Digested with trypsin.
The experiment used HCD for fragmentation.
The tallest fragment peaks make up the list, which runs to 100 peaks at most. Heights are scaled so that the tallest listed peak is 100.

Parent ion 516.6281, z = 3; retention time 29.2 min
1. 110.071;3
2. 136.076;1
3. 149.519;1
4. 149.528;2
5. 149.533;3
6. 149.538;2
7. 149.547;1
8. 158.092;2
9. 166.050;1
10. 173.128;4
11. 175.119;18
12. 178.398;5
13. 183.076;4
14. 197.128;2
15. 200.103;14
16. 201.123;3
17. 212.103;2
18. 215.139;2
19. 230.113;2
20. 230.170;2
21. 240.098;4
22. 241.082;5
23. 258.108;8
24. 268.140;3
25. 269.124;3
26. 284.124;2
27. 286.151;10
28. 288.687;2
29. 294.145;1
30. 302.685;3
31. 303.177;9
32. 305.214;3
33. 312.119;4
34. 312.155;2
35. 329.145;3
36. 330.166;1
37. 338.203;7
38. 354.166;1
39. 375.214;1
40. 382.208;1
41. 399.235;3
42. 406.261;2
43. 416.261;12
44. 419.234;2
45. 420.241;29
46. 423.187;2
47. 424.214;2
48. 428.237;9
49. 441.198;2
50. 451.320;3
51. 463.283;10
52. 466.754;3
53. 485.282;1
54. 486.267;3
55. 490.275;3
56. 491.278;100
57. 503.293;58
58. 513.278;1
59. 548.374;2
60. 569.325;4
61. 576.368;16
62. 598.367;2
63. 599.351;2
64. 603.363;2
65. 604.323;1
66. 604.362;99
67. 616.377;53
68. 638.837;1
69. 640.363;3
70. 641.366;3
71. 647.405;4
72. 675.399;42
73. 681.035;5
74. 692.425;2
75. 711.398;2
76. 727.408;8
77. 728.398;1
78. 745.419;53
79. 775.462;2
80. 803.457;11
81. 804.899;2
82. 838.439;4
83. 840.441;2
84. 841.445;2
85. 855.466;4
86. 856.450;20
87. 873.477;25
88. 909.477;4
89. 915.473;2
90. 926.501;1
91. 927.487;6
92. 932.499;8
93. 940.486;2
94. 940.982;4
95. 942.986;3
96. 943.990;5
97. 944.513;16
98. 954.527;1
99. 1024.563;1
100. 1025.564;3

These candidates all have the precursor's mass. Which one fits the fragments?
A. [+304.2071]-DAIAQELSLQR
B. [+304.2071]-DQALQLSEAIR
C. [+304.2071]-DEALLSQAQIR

A
Matching b and y ions: 14 for A, 2 for B and 3 for C.

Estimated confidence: confident
Ion assignments: y1 = 175.119, y2 = 303.177, y3 = 416.261, y4 = 503.293, y5 = 616.377, y6 = 745.419, y7 = 873.477, y8 = 944.513, b1 = 420.241, b2 = 491.278, b3 = 604.362, b4 = 675.399, b5 = 803.457, b6 = 932.499, y1-NH3 = 158.092, y2-NH3 = 286.151, y3-NH3 = 399.235, y4-H2O = 485.282, y4-NH3 = 486.267, y5-H2O = 598.367, y5-NH3 = 599.351, y6-H2O = 727.408, y6-NH3 = 728.398, y7-H2O = 855.466, y7-NH3 = 856.450, y7-H2O++ = 428.237, y8-H2O = 926.501, y8-NH3 = 927.487, b6-NH3 = 915.473, a2 = 463.283, a3 = 576.368, a4 = 647.405, a5 = 775.462, internal LS-CO = 173.128, internal AQ = 200.103, internal LS = 201.123, internal QE-CO = 230.113, internal QE-H2O = 240.098, internal QE = 258.108, internal ELS-H2O = 312.155, internal AQE = 329.145, internal ELS = 330.166, tag ion = 305.214